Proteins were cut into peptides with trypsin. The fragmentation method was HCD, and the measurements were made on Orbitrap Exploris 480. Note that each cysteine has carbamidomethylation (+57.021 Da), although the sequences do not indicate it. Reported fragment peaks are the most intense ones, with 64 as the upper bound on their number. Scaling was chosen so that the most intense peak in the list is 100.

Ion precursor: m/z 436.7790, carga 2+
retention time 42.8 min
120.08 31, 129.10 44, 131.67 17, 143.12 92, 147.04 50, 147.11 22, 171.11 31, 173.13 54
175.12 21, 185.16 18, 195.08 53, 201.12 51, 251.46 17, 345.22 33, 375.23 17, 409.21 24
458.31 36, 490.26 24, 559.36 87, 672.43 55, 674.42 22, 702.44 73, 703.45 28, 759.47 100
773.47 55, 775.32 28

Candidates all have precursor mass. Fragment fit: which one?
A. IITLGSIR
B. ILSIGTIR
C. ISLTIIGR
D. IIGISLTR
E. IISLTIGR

Answer: C

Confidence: fairly confident
Ions assigned: 143.12 (internal IG-CO) | 171.11 (internal IG) | 173.13 (a2) | 175.12 (y1) | 201.12 (b2) | 345.22 (y3) | 458.31 (y4) | 559.36 (y5) | 672.43 (y6) | 759.47 (y7)